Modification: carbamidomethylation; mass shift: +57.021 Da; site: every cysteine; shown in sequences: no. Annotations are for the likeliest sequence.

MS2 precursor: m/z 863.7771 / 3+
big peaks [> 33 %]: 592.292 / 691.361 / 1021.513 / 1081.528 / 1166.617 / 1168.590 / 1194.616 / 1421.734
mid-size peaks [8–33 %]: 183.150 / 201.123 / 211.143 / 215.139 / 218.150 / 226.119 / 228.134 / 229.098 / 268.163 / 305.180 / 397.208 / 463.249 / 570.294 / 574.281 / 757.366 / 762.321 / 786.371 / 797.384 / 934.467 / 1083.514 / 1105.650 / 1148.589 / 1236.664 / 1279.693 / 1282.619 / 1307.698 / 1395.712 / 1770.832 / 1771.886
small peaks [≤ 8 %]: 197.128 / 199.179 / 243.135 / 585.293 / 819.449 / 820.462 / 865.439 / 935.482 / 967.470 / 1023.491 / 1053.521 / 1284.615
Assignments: b10+ 1081.53, b11+ 1194.62, y10+ 1021.51, a11+ 1166.62, y6+ 592.29, b13+ 1421.73, y11+ 1168.59, y7+ 691.36, b12+ 1307.70, y12+ 1282.62, y5+ 463.25, int NI 228.13, y2-NH3+ 201.12, a3+ 268.16, a12+ 1279.69, y9+ 934.47, b4+ 397.21, int IT 215.14, y6-H2O+ 574.28, y3+ 305.18, y13+ 1395.71, b16+ 1770.83, y2+ 218.15, int IT-H2O 197.13, b9+ 967.47, y8+ 819.45
Candidates, best first: {"[Gln->pyro-Glu]-QAITDGLRENILNFSDKVEGTSAK": "99%"}
Elemental formula: C111H181N31O40
Monoisotopic mass: 2588.3082 Da
Matched intensity: 75%
Neutral mass: 2588.309 Da

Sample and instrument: This sample is of Arabidopsis thaliana origin. Liquid-grown seedling roots treated with NAA; DTSSP crosslinking, microsome solubilisation in CHAPS, anti-GFP magnetic bead co-IP; short SDS-PAGE, in-gel trypsin digestion; C18 nanoLC 60 min gradient, Q Exactive HF, top-12 HCD. The sample: strain: Col-0; material: roots; treatment: naphthyl acetic acid; dose: 5 µM; time: 3 days after treatment (17 days growth); medium: 0.3x Murashige and Skoog, 1% sucrose, liquid; extract: anti-GFP co-immunoprecipitation of crosslinked microsomes. The peptides come from proteins digested with trypsin.